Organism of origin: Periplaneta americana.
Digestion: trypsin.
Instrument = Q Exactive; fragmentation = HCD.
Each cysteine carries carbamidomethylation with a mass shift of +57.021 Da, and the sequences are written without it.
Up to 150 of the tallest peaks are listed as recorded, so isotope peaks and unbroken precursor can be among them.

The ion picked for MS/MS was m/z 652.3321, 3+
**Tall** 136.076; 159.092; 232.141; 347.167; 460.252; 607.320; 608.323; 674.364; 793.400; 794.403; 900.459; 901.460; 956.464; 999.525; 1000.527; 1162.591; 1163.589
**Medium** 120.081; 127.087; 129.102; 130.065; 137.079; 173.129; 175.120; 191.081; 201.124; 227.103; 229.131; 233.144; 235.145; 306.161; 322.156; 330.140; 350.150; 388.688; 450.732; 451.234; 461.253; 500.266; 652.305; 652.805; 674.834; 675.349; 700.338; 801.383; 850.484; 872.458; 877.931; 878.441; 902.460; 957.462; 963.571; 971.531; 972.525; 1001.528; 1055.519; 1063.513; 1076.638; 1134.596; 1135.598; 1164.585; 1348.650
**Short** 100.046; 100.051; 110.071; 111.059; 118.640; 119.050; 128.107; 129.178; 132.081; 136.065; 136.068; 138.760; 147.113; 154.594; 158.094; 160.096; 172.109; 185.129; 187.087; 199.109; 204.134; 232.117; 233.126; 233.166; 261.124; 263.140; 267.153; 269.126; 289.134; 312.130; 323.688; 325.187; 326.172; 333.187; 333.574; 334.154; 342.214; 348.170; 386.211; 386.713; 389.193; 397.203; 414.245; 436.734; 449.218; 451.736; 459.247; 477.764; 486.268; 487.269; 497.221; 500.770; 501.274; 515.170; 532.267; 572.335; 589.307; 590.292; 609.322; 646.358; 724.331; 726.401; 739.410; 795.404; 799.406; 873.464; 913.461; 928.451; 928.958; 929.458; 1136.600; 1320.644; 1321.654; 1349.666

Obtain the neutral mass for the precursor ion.
Evaluating 3 × (m/z − 1.00728) gives 1953.974 Da.

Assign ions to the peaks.
m/z 232.141: y2
m/z 607.320: y5
m/z 136.076: imm(Y)
m/z 900.459: b8
m/z 159.092: imm(W)
m/z 793.400: y6
m/z 460.252: y4
m/z 347.167: y3
m/z 999.525: b9
m/z 1162.591: b10
m/z 901.460: b8 isotope
m/z 956.464: y7
m/z 1163.589: b10 isotope
m/z 794.403: y6 isotope
m/z 608.323: y5 isotope
m/z 1000.527: b9 isotope
m/z 674.364: b6
m/z 120.081: imm(F)
m/z 957.462: y7 isotope
m/z 1134.596: a10
m/z 450.732: b8(2+)
m/z 322.156: internal YW-CO
m/z 388.688: y6-NH3(2+)
m/z 350.150: internal YW
m/z 872.458: a8
m/z 1135.598: a10 isotope
m/z 971.531: a9
m/z 902.460: b8 2nd isotope
m/z 500.266: b9(2+)
m/z 461.253: y4 isotope
m/z 227.103: internal PE
m/z 175.120: y1
m/z 235.145: internal VY-CO
m/z 1001.528: b9 2nd isotope
m/z 233.144: y2 isotope
m/z 1164.585: b10 2nd isotope
m/z 877.931: y14(2+)
m/z 201.124: b2
m/z 674.834: b11(2+)
m/z 173.129: a2
m/z 137.079: imm(Y) isotope
m/z 451.234: b8(2+) isotope
m/z 330.140: y3-NH3
m/z 306.161: internal WF-CO
m/z 326.172: internal PEV
m/z 348.170: y3 isotope
m/z 500.770: b9(2+) isotope
m/z 795.404: y6 2nd isotope
m/z 386.211: b7(2+)
m/z 414.245: b4
m/z 334.154: internal WF
m/z 609.322: y5 2nd isotope
m/z 261.124: internal PY
m/z 389.193: y6-NH3(2+) isotope
m/z 160.096: imm(W) isotope
m/z 1136.600: a10 2nd isotope
m/z 397.203: y6(2+)
m/z 158.094: y1-NH3
m/z 199.109: internal PE-CO
m/z 873.464: a8 isotope
m/z 451.736: b8(2+) 2nd isotope
m/z 590.292: y5-NH3
m/z 501.274: b9(2+) 2nd isotope
m/z 386.713: b7(2+) isotope
m/z 263.140: internal VY
m/z 497.221: internal YWF
m/z 449.218: internal VYW

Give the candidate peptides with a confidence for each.
VTGRPYPEVYWFIN[+0.9840]GR
Reliability: 98%